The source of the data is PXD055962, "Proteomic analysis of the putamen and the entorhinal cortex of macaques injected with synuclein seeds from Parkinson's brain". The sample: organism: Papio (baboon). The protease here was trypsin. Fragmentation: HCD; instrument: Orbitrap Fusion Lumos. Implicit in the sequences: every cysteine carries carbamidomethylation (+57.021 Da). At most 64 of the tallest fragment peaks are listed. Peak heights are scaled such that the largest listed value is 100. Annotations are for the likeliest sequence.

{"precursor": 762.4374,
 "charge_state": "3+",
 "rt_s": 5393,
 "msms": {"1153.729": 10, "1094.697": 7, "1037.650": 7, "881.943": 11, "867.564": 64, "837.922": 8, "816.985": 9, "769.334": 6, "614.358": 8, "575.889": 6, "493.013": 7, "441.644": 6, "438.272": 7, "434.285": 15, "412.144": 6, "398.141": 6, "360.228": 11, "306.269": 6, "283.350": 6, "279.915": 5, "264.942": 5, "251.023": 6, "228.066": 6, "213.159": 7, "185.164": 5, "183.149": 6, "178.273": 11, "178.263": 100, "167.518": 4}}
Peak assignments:
y8 867.564
y8^2 434.285
y11 +GAV 1094.697
b2 +VI 213.159
b3 +F 360.228
a2 185.164
int PLNL 438.272
First choice: VIFLQGGGSGQFGAVPLNLIGLK - 60%
Neutral mass: 2284.290 Da